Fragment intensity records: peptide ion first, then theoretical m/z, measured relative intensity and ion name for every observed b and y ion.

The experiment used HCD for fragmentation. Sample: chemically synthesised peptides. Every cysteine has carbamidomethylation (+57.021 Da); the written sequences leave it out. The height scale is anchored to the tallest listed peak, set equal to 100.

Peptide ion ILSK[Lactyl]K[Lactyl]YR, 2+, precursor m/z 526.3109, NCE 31
175.119	13 y1
314.207	13 b3
338.182	17 y2
357.723	1 b5 2+
369.711	4 y4 2+
439.255	1 b6 2+
514.324	11 b4
538.298	32 y3
714.440	2 b5
738.414	100 y4
877.503	1 b6

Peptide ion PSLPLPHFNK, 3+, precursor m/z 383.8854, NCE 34
147.113	22 y1
185.092	39 b2
261.156	17 y2
298.176	33 b3
321.672	17 y5 2+
395.229	21 b4
408.224	53 y3
445.250	10 b8 2+
545.283	35 y4
642.336	100 y5
852.473	16 y7

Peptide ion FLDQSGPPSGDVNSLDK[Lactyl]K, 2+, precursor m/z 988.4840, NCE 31
147.113	54 y1
261.160	55 b2
347.229	79 y2
376.187	25 b3
462.256	23 y3
504.245	16 b4
524.269	4 y9 2+
575.340	18 y4
591.277	7 b5
648.299	7 b6
662.372	37 y5
664.838	64 y12 2+
693.349	7 y13 2+
776.415	23 y6
875.483	18 y7
929.436	1 b9
986.458	2 b10
990.510	34 y8
1047.532	29 y9
1101.485	5 b11
1134.564	11 y10
1231.616	23 y11
1328.669	100 y12
1385.691	69 y13
1472.723	17 y14
1715.808	11 y16

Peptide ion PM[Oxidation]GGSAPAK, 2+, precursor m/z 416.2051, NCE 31
147.113	77 y1
218.150	17 y2
237.140	6 y5 2+
245.095	53 b2
302.117	1 b3
315.203	73 y3
367.679	16 y8 2+
386.240	9 y4
473.272	2 y5
517.208	59 b6
530.293	11 y6
587.315	100 y7
614.260	9 b7
685.297	2 b8
734.350	44 y8

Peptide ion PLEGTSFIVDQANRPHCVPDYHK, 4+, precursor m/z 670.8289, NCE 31
147.113	47 y1
211.144	91 b2
284.172	29 y2
330.161	16 y5 2+
340.187	49 b3
397.208	10 b4
447.235	53 y3
498.256	16 b5
576.766	3 y9 2+
579.602	20 y14 3+
585.288	23 b6
612.625	14 y15 3+
641.644	22 b17 3+
654.817	6 y10 2+
659.315	61 y5
674.667	2 b18 3+
699.343	15 y17 3+
711.838	17 y11 2+
732.356	61 b7
745.360	7 b20 3+
747.357	45 y12 2+
758.383	10 y6
781.043	9 y20 3+
811.386	43 y13 2+
813.418	7 b15 2+
824.057	6 y21 3+
845.401	6 b22 3+
845.440	35 b8
868.900	100 y14 2+
918.414	93 y7
918.434	93 y15 2+
944.509	2 b9
961.963	4 b17 2+
974.976	40 y16 2+
1011.497	6 b18 2+
1048.510	23 y17 2+
1059.536	4 b10
1092.026	9 y18 2+
1152.526	2 y9
1171.061	4 y20 2+
1199.068	5 b21 2+
1235.582	4 y21 2+

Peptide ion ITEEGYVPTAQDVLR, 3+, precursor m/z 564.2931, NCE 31
175.119	96 y1
215.139	20 b2
288.203	21 y2
315.682	2 y5 2+
344.182	6 b3
351.201	23 y6 2+
387.271	18 y3
450.251	100 y8 2+
502.298	43 y4
630.357	51 y5
693.309	17 b6
701.394	56 y6
789.394	71 y14 2+
792.377	8 b7
802.442	41 y7
899.495	57 y8
990.478	3 b9
1061.515	9 b10
1218.648	5 y11

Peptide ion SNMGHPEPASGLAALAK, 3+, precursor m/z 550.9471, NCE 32
147.113	100 y1
202.082	63 b2
218.150	41 y2
264.105	8 b5 2+
333.123	4 b3
377.153	4 b7 2+
402.271	24 y4
449.771	16 y10 2+
473.308	45 y5
527.203	11 b5
586.392	2 y6
631.349	11 y13 2+
643.414	30 y7
659.859	11 y14 2+
730.446	57 y8
753.298	17 b7
782.401	43 y16 2+
801.483	22 y9
898.536	14 y10
921.388	11 b9
1027.578	2 y11
1065.442	7 b11
1124.631	9 y12

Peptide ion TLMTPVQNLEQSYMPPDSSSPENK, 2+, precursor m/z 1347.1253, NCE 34
215.139	16 b2
487.251	24 y4
748.347	10 y7
960.427	17 y9
1057.480	100 y10

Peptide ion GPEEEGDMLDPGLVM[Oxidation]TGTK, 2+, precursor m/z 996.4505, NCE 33
147.113	9 y1
155.081	37 b2
248.160	4 y2
284.124	39 b3
305.182	11 y3
406.230	20 y4
413.167	16 b4
542.209	8 b5
553.265	27 y5
652.333	12 y6
714.258	8 b7
822.439	5 y8
919.492	100 y9
1034.519	17 y10
1147.603	8 y11
1278.643	7 y12

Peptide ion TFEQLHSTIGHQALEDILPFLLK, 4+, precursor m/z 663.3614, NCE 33
147.113	12 y1
249.123	21 b2
260.197	13 y2
309.205	19 y5 2+
365.747	2 y6 2+
373.281	16 y3
378.166	4 b3
460.562	2 b12 3+
484.241	3 b13 3+
506.225	4 b4
520.349	11 y4
557.780	6 b10 2+
603.292	3 b16 3+
617.402	100 y5
619.309	4 b5
626.309	5 b11 2+
690.339	18 b12 2+
725.857	27 b13 2+
730.486	23 y6
756.367	6 b6
782.399	12 b14 2+
797.454	10 y14 2+
801.441	2 y21 3+
843.400	2 b7
843.570	8 y7
846.921	7 b15 2+
850.464	2 y22 3+
904.434	89 b16 2+
944.447	2 b8
948.035	4 y17 2+
958.597	11 y8
960.976	8 b17 2+
1016.565	4 y18 2+
1057.531	4 b9
1087.640	13 y9
1114.553	4 b10
1200.724	8 y10
1251.612	6 b11
1271.761	8 y11
1379.670	2 b12
1399.820	2 y12